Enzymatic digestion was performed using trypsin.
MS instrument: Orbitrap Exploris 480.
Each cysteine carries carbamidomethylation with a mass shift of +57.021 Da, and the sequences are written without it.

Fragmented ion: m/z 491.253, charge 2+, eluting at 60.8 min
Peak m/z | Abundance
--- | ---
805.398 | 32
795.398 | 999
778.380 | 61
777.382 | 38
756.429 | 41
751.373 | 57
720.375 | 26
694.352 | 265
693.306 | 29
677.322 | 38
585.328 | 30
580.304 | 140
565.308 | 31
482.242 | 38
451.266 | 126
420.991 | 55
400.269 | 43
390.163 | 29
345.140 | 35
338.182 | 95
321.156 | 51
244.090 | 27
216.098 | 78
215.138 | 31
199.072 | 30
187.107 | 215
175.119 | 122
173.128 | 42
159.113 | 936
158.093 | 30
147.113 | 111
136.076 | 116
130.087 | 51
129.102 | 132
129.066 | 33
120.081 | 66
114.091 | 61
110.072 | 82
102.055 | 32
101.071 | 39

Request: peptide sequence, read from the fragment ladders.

The precursor ion (m/z 491.253, charge 2+) has a neutral mass of 980.491 Da.

The y-ion series, read from the C-terminus, with a start of 19.018 (water plus a proton):
y1 175.119: +156.101 = R
y2 338.182: +163.063 = Y
y3 451.266: +113.084 = L/I
y4 580.304: +129.038 = E
y5 694.352: +114.048 = N
y6 795.398: +101.046 = T
From the last y ion up to MH+: 186.10 = tentatively S + V, order unknown

Sequence with mass gaps: {186.10}TNELYR. Any L could be I.

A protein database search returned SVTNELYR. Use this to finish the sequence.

186.10: SV, 186.100 by calculation
Whole peptide: calculated 980.493 Da, measured 980.491.

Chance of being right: 99%
Ions assigned: 175.119 [y1], 338.182 [y2], 451.266 [y3], 580.304 [y4], 694.352 [y5], 795.398 [y6], 187.107 [b2], 158.093 [y1-NH3], 321.156 [y2-NH3], 677.322 [y5-NH3], 777.382 [y6-H2O], 159.113 [a2], 216.098 [internal-TN], 345.140 [internal-TNE], 102.055 [Imm-E], 136.076 [Imm-Y]